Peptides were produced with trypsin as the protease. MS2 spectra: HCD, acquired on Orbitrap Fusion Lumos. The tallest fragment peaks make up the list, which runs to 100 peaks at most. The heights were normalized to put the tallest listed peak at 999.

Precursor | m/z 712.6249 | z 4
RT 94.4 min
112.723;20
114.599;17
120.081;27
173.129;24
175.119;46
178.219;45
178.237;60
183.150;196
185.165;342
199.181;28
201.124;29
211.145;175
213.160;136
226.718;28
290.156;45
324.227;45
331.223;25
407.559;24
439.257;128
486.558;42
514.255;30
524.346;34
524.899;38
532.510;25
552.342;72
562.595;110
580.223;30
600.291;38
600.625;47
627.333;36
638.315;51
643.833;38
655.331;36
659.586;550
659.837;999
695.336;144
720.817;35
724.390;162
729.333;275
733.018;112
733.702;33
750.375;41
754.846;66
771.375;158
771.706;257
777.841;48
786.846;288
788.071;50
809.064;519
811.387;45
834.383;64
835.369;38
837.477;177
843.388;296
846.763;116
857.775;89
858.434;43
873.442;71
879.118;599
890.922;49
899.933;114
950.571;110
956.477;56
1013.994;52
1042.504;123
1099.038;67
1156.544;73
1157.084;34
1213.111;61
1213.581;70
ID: LVPLLDIGDIIIDGGNSEYRDTM(+15.99)RR, secure, 99%
Intensity explained: 80% | Backbone bonds with an ion: 15 of 24 | Order not fixed by the main ion series: L1-V2, G14-D21, T22-M23
Fragment ions: 175.119: y1, 183.150: int(PL-CO), 185.165: a2, 211.145: int(PL), 213.160: b2, 290.156: y4^2+, 324.227: int(PLL), 331.223: y2, 439.257: int(PLLD), 486.558: y12^3+, 524.899: y13^3+, 552.342: int(PLLDI), 562.595: y14^3+, 600.291: y15^3+, 600.625: y15^3+ isotope, 659.586: y23^4+, 659.837: y23^4+ isotope, 695.336: y18^3+, 720.817: y12-NH3^2+, 729.333: y12^2+, 754.846: y13-CH4SO^2+, 771.375: y20^3+, 771.706: y20^3+ isotope, 777.841: y13-H2O^2+, 786.846: y13^2+, 809.064: y21^3+, 811.387: y14-CH4SO^2+, 834.383: y14-H2O^2+, 843.388: y14^2+, 846.763: y22^3+, 879.118: y23^3+, 890.922: y15-H2O^2+, 899.933: y15^2+, 956.477: y16^2+, 1013.994: y17^2+, 1042.504: y18^2+, 1099.038: y19^2+, 1156.544: y20^2+, 1213.111: y21^2+